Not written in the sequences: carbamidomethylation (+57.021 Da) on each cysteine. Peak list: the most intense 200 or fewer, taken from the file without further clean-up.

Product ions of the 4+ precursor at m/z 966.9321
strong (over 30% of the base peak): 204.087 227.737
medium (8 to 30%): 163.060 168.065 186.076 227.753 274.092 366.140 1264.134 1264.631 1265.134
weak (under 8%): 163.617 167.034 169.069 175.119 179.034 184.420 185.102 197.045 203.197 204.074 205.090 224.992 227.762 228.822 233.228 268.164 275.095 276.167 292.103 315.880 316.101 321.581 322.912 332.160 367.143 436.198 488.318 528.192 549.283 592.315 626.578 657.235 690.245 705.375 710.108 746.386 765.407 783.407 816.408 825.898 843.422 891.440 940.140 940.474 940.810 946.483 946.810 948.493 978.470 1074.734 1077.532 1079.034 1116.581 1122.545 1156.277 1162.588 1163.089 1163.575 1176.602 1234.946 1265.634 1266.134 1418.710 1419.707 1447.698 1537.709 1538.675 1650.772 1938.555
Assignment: ITAPAYFILGGNQSGEGCVITR plus an N-glycan near 1541 Da; its composition is open, 0.90
Measured neutral mass: 3863.699 Da
Fragment matches:
- oxonium HexNAc, 204.087
- oxonium HexHexNAc, 366.140
- oxonium HexNAc-2H2O, 168.065
- Y1++ isotope, 1264.631
- oxonium HexNAc-H2O, 186.076
- Y1++ 2nd isotope, 1265.134
- Y1++, 1264.134
- oxonium HexNAc isotope, 205.090
- oxonium Hex2HexNAc, 528.192
- y8+, 891.440
- Y1++ 3rd isotope, 1265.634
- y6+, 705.375
- oxonium HexHexNAc isotope, 367.143
- Y0++ isotope, 1163.089
- y9+, 978.470
- Y0++, 1162.588
- int PAY, 332.160
- y4+, 488.318
- y14+, 1447.698
- y1+, 175.119
- b7-H2O+, 746.386
- int PAYFI, 592.315
- y2+, 276.167
- y7-H2O+, 816.408
- oxonium HexNAc-2H2O isotope, 169.069
- b3-H2O+, 268.164

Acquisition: Cleavage enzyme: trypsin. These are HCD spectra.